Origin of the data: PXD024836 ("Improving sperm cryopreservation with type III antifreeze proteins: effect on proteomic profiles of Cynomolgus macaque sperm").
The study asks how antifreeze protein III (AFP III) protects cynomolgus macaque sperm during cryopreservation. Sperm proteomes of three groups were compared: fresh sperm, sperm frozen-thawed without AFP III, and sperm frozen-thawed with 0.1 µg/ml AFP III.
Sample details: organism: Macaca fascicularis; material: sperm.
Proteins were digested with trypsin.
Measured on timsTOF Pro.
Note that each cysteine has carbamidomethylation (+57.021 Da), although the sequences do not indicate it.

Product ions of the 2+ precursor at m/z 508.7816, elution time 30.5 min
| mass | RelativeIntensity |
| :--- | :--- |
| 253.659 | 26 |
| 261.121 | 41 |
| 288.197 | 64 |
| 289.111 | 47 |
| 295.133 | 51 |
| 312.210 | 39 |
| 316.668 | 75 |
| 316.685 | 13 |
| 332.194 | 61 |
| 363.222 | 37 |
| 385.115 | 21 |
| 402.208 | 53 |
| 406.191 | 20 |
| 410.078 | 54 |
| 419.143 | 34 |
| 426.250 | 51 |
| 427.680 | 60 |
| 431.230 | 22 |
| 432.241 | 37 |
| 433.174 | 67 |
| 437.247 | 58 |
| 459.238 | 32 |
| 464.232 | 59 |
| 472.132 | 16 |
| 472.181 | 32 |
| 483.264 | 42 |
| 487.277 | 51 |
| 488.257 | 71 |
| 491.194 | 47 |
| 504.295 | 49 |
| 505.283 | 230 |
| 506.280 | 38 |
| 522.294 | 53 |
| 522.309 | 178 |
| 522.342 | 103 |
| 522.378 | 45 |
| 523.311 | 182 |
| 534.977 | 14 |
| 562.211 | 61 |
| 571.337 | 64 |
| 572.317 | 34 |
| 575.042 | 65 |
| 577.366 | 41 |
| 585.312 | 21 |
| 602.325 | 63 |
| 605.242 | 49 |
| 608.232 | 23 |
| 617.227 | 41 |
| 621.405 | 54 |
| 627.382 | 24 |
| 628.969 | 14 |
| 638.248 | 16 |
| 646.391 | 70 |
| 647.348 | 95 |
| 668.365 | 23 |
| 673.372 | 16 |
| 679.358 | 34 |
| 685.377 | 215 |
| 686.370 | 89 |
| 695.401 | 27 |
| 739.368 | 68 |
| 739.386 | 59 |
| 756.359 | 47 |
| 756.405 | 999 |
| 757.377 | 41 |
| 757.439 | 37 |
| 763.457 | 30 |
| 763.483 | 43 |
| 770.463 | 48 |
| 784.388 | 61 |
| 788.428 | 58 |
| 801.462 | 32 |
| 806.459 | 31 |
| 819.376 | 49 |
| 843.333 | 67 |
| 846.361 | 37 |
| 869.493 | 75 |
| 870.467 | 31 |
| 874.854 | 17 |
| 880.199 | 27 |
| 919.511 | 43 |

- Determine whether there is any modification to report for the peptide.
  No modification to report.

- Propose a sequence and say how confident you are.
  FIAYPHLR 0.99

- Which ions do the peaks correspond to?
  y2 = 288.20 | b3 = 332.19 | y4-NH3 = 505.28 | y4 = 522.31 | y5 = 685.38 | y6-NH3 = 739.39 | y6 = 756.41 | y7 = 869.49

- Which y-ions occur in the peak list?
  y2, y4, y5, y6 and y7.